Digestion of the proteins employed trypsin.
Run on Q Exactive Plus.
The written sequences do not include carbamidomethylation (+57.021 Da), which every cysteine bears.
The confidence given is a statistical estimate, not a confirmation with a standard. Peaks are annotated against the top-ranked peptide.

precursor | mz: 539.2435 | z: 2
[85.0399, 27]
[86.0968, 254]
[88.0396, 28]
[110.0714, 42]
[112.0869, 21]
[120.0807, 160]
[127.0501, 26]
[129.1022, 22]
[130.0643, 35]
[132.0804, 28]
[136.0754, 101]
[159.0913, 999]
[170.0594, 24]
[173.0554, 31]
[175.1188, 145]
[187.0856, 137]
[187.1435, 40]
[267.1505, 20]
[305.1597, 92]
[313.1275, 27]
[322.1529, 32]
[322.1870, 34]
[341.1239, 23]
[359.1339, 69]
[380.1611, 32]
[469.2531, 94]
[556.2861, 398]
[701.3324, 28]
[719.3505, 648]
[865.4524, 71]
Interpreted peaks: y1 +R at 175.12 | y2 +F at 322.19 | y3 +F at 469.25 | y4 +S at 556.29 | y5 +Y at 719.35 | b2 +DG at 173.06 | b3 +W at 359.13 | y2-NH3 at 305.16 | y5-H2O at 701.33 | b3-H2O at 341.12 | a1 at 88.04 | Imm-R-NH3 at 112.09 | Imm-F at 120.08 | Imm-Y at 136.08 | Imm-W at 159.09
Best match: DGWYSFFR, probability 0.99
Chemical formula: C53H64N12O13
Calculated monoisotopic mass: 1076.4716 Da
Mass error: +0.8 ppm
Matched intensity: 78%
Neutral mass: 1076.472 Da
Specificity: one end was not made by the enzyme